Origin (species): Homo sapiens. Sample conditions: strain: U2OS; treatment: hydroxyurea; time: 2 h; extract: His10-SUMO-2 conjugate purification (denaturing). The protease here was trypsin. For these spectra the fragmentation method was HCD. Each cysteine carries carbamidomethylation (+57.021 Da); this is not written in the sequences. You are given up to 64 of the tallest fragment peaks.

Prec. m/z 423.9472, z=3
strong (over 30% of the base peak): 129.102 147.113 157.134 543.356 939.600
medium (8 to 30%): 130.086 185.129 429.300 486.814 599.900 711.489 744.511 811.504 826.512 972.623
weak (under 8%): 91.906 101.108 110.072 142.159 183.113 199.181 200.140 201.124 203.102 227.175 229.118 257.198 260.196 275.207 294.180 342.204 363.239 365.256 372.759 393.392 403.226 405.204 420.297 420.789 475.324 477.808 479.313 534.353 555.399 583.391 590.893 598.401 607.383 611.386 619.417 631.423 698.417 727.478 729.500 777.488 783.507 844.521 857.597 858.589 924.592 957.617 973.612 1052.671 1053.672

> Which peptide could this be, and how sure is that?
ALLDIIRSLKK
Posterior probability: 0.99

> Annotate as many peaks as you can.
a2 at 157.134; y9++ at 543.356; y1-H2O at 129.102; y1 at 147.113; b2 at 185.129; y8++ at 486.814; y1-NH3 at 130.086; y7++ at 429.300; y10++ at 599.900; y8 at 972.623; y6 at 744.511; y9-H2O++ at 534.353; LD internal at 229.118; SL internal at 201.124; LL-CO internal at 199.181; y7 at 857.597; y2 at 275.207; LLD internal at 342.204; y8-H2O++ at 477.808; SL-H2O internal at 183.113; y6++ at 372.759; y6-NH3 at 727.478; y5 at 631.423; LL internal at 227.175; y7-NH3++ at 420.789; y4 at 475.324; y2-H2O at 257.198; y7-H2O++ at 420.297; imm(K) at 101.108; y10-H2O++ at 590.893